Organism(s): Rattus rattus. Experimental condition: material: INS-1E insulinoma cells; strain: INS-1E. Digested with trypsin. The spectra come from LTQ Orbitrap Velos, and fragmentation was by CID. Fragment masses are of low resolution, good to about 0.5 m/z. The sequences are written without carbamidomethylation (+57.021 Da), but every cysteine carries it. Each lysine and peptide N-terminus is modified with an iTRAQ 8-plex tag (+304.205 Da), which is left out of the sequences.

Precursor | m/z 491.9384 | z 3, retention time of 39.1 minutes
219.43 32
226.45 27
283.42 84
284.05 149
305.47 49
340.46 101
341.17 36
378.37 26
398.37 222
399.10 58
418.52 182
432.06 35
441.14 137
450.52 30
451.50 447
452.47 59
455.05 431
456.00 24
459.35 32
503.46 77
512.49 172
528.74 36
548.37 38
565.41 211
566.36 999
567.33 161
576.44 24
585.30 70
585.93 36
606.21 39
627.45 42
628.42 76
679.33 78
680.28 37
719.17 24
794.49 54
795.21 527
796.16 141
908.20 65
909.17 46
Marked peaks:
| m/z | ion |
|---|---|
| 451.50 | y1 |
| 566.36 | y2 |
| 284.05 | y2++ |
| 679.33 | y3 |
| 340.46 | y3++ |
| 794.49 | y4 |
| 528.74 | y6++ |
| 418.52 | b1 |
| 565.41 | b2 |
| 795.21 | b4 |
| 455.05 | b5++ |
| 512.49 | b6++ |
| 452.47 | y1 isotope |
| 567.33 | y2 isotope |
| 796.16 | b4 isotope |
Best match: LM[Oxidation]DDLDK
Posterior probability: 0.80
Alternatives: LM[Oxidation]DDIDK [0.20]
The I/L forms fit the peaks equally well.
Observed mass: 1472.793 Da